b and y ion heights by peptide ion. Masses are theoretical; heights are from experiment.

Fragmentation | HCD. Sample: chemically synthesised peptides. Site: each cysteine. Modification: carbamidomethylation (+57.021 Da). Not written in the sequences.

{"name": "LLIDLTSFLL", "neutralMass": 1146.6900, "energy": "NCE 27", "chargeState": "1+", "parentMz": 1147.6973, "peaks": [[227.175,14,"b2"],[245.186,3,"y2"],[340.259,8,"b3"],[455.286,53,"b4"],[568.370,22,"b5"],[580.334,10,"y5"],[669.418,29,"b6"],[693.418,15,"y6"],[756.450,22,"b7"],[808.445,6,"y7"],[903.519,100,"b8"],[921.529,7,"y8"],[1016.603,52,"b9"]]}

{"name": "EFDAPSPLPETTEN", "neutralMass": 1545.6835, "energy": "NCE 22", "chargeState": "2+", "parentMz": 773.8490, "peaks": [[133.061,23,"y1"],[262.103,8,"y2"],[277.118,2,"b2"],[363.151,6,"y3"],[392.145,8,"b3"],[463.182,15,"b4"],[464.199,9,"y4"],[560.235,3,"b5"],[593.241,1,"y5"],[647.267,12,"b6"],[690.294,100,"y6"],[744.320,2,"b7"],[803.378,2,"y7"],[857.404,53,"b8"],[900.431,20,"y8"],[954.457,1,"b9"],[987.463,3,"y9"],[1083.499,6,"b10"],[1084.516,19,"y10"],[1155.553,3,"y11"],[1184.547,5,"b11"],[1285.595,6,"b12"],[1414.637,10,"b13"]]}

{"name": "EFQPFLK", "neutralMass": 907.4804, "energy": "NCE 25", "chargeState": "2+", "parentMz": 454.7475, "peaks": [[147.113,8,"y1"],[252.663,1,"y4²⁺"],[260.197,12,"y2"],[277.118,2,"b2"],[316.692,1,"y5²⁺"],[390.226,1,"y6²⁺"],[405.177,1,"b3"],[407.265,6,"y3"],[504.318,100,"y4"],[632.377,6,"y5"],[649.298,1,"b5"],[762.382,1,"b6"],[779.445,1,"y6"]]}

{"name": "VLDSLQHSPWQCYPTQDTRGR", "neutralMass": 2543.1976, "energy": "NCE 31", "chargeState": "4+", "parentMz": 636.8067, "peaks": [[130.085,5,"y3³⁺"],[175.119,20,"y1"],[213.160,35,"b2"],[245.148,15,"y4²⁺"],[328.187,9,"b3"],[465.741,36,"y8²⁺"],[489.289,7,"y4"],[547.273,19,"y9²⁺"],[604.316,10,"y5"],[627.288,42,"y10²⁺"],[630.288,23,"y15³⁺"],[646.325,5,"b11²⁺"],[672.975,6,"y16³⁺"],[691.318,25,"y11²⁺"],[710.669,8,"y17³⁺"],[732.375,5,"y6"],[739.680,24,"y18³⁺"],[778.022,100,"y19³⁺"],[784.357,11,"y12²⁺"],[793.420,9,"b7"],[815.717,31,"y20³⁺"],[832.884,63,"y13²⁺"],[876.400,47,"y14²⁺"],[930.475,10,"y8"],[944.929,37,"y15²⁺"],[1008.958,10,"y16²⁺"]]}

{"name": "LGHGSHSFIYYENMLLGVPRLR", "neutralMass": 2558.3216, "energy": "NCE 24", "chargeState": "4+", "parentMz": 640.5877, "peaks": [[171.113,6,"b2"],[175.119,5,"y1"],[295.146,11,"b6²⁺"],[308.172,8,"b3"],[320.716,2,"y5²⁺"],[338.662,19,"b7²⁺"],[349.227,4,"y6²⁺"],[365.193,2,"b4"],[405.769,4,"y7²⁺"],[412.196,63,"b8²⁺"],[462.311,11,"y8²⁺"],[468.738,79,"b9²⁺"],[487.606,12,"y12³⁺"],[527.831,9,"y9²⁺"],[541.961,18,"y13³⁺"],[550.270,47,"b10²⁺"],[579.655,9,"y14³⁺"],[584.853,37,"y10²⁺"],[589.284,11,"b6"],[621.635,6,"b16³⁺"],[649.374,70,"y11²⁺"],[676.316,7,"b7"],[696.323,10,"b12²⁺"],[730.906,86,"y12²⁺"],[732.386,19,"y18³⁺"],[751.393,15,"y19³⁺"],[753.344,7,"b13²⁺"],[797.079,4,"y20³⁺"],[812.437,100,"y13²⁺"],[816.086,8,"y21³⁺"],[823.385,11,"b8"],[868.979,34,"y14²⁺"],[936.469,13,"b9"],[942.514,7,"y15²⁺"],[1099.532,4,"b10"]]}

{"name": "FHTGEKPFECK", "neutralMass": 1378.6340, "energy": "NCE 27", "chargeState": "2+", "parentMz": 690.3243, "peaks": [[147.113,4,"y1"],[285.135,100,"b2"],[307.143,28,"y2"],[386.182,17,"b3"],[436.186,3,"y3"],[443.204,2,"b4"],[548.261,8,"y9²⁺"],[572.246,8,"b5"],[616.790,31,"y10²⁺"],[680.307,32,"y5"],[700.341,10,"b6"],[808.402,8,"y6"],[937.445,4,"y7"],[944.462,2,"b8"],[994.466,25,"y8"],[1073.505,16,"b9"],[1095.514,82,"y9"],[1232.573,1,"y10"],[1233.536,3,"b10"]]}

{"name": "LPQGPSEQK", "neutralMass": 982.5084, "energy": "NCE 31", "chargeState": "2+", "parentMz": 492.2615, "peaks": [[147.113,17,"y1"],[211.144,8,"b2"],[275.171,5,"y2"],[387.193,4,"y7²⁺"],[396.224,3,"b4"],[404.214,3,"y3"],[435.719,100,"y8²⁺"],[588.299,7,"y5"],[645.320,27,"y6"],[709.352,5,"b7"],[773.379,11,"y7"],[870.432,10,"y8"]]}

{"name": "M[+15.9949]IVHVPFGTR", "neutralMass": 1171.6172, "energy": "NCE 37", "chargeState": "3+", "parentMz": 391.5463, "peaks": [[175.119,35,"y1"],[249.131,3,"b4²⁺"],[261.127,16,"b2"],[276.167,4,"y2"],[289.158,20,"y5²⁺"],[333.188,65,"y3"],[360.195,35,"b3"],[407.222,1,"y7²⁺"],[480.257,97,"y4"],[497.254,13,"b4"],[577.309,100,"y5"],[596.323,2,"b5"],[676.378,10,"y6"],[813.437,2,"y7"]]}